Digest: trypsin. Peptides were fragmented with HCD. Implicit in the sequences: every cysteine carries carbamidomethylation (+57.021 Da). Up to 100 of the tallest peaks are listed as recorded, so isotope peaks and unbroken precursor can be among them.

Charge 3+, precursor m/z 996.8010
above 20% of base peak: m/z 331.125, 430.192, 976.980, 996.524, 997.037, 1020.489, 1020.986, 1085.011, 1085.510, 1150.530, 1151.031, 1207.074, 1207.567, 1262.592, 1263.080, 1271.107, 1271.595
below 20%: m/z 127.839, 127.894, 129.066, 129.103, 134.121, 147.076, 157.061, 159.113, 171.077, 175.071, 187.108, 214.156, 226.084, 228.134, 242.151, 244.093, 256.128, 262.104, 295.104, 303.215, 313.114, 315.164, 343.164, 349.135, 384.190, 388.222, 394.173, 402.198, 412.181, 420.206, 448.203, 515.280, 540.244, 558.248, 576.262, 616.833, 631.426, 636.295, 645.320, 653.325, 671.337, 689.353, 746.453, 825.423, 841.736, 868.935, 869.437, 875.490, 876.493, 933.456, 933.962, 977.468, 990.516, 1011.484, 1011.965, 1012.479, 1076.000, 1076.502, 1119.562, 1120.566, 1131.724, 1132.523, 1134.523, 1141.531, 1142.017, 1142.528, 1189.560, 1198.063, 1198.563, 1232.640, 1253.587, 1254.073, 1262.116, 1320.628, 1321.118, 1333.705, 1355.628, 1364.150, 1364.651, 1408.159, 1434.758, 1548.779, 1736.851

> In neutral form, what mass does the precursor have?
Multiplying (m/z − 1.00728) by 3 gives a neutral mass of 2987.381 Da.

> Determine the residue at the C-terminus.
Lysine, symbol K.

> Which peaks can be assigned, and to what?
129.103 y1-H2O, 147.076 a2, 157.061 b2-H2O, 159.113 int(SV-CO), 175.071 b2, 187.108 int(SV), 214.156 int(QL-CO), 228.134 int(VQ), 242.151 int(QL), 244.093 b3-H2O, 262.104 b3, 303.215 y2, 315.164 int(SVQ), 331.125 b4-H2O, 349.135 b4, 402.198 int(SSVQ), 420.206 a5, 430.192 b5-H2O, 448.203 b5, 558.248 b6-H2O, 576.262 b6, 616.833 y10^2, 631.426 y5, 671.337 b7-H2O, 689.353 b7, 746.453 y6, 825.423 y14^2, 868.935 y15^2, 869.437 y15^2 M+1, 875.490 y7, 876.493 y7 M+1, 933.456 y16^2, 933.962 y16^2 M+1, 976.980 y17^2, 990.516 y8, 1011.484 y18-H2O^2, 1011.965 y18-NH3^2, 1020.489 y18^2, 1020.986 y18^2 M+1, 1076.000 y19-H2O^2, 1076.502 y19-H2O^2 M+1, 1085.011 y19^2, 1085.510 y19^2 M+1, 1119.562 y9, 1120.566 y9 M+1, 1141.531 y20-H2O^2, 1142.017 y20-NH3^2, 1142.528 y20-NH3^2 M+1, 1150.530 y20^2, 1151.031 y20^2 M+1, 1198.063 y21-H2O^2, 1198.563 y21-H2O^2 M+1, 1207.074 y21^2, 1207.567 y21^2 M+1, 1232.640 y10, 1262.592 y22-NH3^2, 1271.107 y22^2, 1320.628 y23^2, 1333.705 y11, 1355.628 y24-NH3^2, 1364.150 y24^2, 1364.651 y24^2 M+1, 1434.758 y12, 1548.779 y13, 1736.851 y15

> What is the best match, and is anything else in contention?
SSSSVQLMESSESTNTTIEDEDTKVRK
Reliability: 0.99